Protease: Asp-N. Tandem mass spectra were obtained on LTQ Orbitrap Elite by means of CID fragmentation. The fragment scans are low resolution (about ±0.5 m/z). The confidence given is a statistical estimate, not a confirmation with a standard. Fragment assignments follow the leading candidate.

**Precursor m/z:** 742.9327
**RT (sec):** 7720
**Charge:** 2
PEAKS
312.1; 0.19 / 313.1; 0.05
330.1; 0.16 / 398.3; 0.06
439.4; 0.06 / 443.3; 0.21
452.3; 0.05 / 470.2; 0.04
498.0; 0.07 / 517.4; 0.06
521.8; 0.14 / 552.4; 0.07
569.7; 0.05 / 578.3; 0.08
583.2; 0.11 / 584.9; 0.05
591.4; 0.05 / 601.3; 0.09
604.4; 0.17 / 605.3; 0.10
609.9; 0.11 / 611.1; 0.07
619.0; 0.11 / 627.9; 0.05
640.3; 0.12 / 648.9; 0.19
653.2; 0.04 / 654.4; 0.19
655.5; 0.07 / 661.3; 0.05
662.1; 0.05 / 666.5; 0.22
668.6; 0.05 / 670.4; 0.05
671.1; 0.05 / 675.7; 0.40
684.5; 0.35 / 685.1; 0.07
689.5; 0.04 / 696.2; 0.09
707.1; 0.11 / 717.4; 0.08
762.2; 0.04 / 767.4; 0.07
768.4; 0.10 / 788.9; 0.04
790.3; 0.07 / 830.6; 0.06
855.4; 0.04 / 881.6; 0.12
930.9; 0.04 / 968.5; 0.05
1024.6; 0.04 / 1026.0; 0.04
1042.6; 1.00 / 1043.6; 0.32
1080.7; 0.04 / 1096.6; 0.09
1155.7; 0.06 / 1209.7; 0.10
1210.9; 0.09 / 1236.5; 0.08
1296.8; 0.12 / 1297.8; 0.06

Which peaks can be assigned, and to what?
517.4	y5
604.4	y6
717.4	y7
830.6	y8
1042.6	y10
521.8	y10^2+
1155.7	y11
578.3	y11^2+
330.1	b3
443.3	b4
768.4	b7
881.6	b8
968.5	b9
1096.6	b10
1209.7	b11
1296.8	b12
648.9	b12^2+
684.5	b13^2+
1024.6	y10-H2O
312.1	b3-H2O
1043.6	y10 13C
1210.9	b11 13C
1297.8	b12 13C

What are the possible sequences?
  DTLLPDLISKLSAV | 99%